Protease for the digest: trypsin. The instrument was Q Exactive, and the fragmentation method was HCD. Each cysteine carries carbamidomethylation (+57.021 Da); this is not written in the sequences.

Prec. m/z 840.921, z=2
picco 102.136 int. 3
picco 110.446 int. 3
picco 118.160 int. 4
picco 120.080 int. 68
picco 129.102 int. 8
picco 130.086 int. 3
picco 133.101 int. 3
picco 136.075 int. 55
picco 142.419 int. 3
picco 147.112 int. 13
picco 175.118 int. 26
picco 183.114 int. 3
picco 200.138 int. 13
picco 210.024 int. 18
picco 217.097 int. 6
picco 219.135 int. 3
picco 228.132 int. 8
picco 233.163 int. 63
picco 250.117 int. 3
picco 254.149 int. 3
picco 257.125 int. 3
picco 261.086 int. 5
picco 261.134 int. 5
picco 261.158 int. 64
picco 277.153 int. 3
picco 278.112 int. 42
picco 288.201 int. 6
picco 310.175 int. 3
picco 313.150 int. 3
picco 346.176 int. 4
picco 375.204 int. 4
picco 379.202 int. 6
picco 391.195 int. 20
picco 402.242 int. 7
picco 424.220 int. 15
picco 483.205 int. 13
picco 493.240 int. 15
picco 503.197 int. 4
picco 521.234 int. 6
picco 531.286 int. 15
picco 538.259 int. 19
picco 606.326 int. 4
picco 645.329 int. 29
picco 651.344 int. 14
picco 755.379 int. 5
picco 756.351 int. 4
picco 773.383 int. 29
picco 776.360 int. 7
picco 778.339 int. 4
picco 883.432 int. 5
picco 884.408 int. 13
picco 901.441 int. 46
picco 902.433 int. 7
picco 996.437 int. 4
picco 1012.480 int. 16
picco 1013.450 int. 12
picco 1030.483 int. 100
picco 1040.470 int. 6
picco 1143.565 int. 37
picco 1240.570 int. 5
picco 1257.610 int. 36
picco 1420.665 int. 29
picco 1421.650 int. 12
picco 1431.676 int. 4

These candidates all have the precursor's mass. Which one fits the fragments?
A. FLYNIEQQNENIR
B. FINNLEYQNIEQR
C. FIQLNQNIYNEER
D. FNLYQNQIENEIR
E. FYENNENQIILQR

Answer: A

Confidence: 99%
Fragment matches: F immonium 120.080 | Y immonium 136.075 | y1 175.118 | internal NI-CO 200.138 | internal NI 228.132 | a2 233.163 | internal YN-CO 250.117 | b2 261.158 | internal LY 277.153 | internal YN 278.112 | y2 288.201 | internal LYN 391.195 | y3 402.242 | b3 424.220 | b4-NH3 521.234 | y4 531.286 | b4 538.259 | y5 645.329 | b5 651.344 | y6-H2O 755.379 | y6-NH3 756.351 | y6 773.383 | y7-H2O 883.432 | y7-NH3 884.408 | y7 901.441 | y8-H2O 1012.480 | y8-NH3 1013.450 | y8 1030.483 | y9 1143.565 | y10-NH3 1240.570 | y10 1257.610 | y11 1420.665